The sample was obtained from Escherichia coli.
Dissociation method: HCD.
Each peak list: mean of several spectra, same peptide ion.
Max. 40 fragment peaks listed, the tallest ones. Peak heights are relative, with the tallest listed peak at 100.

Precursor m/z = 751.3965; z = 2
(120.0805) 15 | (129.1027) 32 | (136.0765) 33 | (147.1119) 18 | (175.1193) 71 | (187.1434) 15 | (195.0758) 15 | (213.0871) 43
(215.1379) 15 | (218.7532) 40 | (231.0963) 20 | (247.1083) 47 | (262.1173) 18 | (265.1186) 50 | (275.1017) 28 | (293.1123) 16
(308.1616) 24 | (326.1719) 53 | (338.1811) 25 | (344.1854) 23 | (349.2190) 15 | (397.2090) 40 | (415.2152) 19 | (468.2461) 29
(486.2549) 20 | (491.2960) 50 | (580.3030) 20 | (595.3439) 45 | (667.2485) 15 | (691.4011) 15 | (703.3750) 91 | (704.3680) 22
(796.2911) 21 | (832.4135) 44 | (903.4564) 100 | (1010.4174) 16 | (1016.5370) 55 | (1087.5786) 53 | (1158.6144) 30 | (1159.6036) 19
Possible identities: {"ETLAAIAEPDSTKR": "confident, 99%"}
Mods: none
Elemental formula: C63H108N18O24
Calculated mass: 1500.7784 Da
Explained intensity: 62%
Backbone bonds with an ion: 9 of 13
Annotation:
ion	m/z
y1	175.1193
TL-28 internal	187.1434
b2-18	213.0871
TL internal	215.1379
b2	231.0963
b3-18	326.1719
b3	344.1854
b4-18	397.2090
b4	415.2152
b5-18	468.2461
b5	486.2549
y4	491.2960
y6	703.3750
y6 13C	704.3680
y7	832.4135
y8	903.4564
y9	1016.5370
y10	1087.5786
y11	1158.6144
y11 13C	1159.6036